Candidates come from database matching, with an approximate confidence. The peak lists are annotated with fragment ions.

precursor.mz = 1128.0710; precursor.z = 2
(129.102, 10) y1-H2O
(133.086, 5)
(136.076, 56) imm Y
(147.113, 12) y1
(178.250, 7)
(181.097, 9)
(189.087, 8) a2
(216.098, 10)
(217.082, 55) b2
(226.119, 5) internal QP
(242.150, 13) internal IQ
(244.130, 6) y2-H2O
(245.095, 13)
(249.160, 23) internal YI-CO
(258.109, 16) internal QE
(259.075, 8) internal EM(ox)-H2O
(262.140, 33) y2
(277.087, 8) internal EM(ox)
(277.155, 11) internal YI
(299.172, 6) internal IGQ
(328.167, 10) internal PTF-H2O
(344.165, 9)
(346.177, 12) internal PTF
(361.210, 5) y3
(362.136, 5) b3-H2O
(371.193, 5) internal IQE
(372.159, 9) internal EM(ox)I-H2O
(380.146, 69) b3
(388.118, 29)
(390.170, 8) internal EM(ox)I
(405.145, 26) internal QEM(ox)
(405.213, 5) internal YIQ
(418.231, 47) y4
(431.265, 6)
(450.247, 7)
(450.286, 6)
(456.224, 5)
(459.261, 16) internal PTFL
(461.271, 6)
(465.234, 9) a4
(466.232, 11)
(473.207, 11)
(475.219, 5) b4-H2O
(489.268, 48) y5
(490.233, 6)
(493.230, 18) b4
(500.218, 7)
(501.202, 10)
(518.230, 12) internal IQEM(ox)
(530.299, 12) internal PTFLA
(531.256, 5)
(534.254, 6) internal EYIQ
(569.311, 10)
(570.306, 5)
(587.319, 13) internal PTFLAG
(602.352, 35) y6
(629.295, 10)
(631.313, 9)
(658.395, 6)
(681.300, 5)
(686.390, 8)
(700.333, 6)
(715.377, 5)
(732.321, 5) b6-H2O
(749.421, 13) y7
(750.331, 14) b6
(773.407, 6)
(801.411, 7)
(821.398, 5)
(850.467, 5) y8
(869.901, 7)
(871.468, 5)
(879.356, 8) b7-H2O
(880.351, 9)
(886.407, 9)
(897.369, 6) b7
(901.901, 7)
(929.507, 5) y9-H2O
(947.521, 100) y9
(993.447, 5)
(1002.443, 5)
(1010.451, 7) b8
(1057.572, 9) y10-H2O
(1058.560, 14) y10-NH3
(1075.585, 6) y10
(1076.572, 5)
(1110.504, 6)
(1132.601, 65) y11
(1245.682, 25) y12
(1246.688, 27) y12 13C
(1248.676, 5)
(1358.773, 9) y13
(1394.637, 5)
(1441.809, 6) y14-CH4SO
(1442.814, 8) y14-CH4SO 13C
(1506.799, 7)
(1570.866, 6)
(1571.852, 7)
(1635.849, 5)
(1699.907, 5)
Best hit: SEYIQEM(ox)IIGQPTFLAGVDK
Match confidence: 0.99
Modified residues: oxidation on M7
Precursor mass error: +3.7 ppm
Share of listed intensity explained: 74%
Bond coverage: 17 of 19
Protein: Peptidase M13 (CUC04_03040, A0A2G9IFW2)
Protein positions: 273-292

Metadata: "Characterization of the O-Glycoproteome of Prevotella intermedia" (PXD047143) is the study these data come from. This sample is of Prevotella intermedia ATCC 25611 = DSM 20706 origin. Digestion enzyme: trypsin. Data were collected on Orbitrap Fusion Lumos.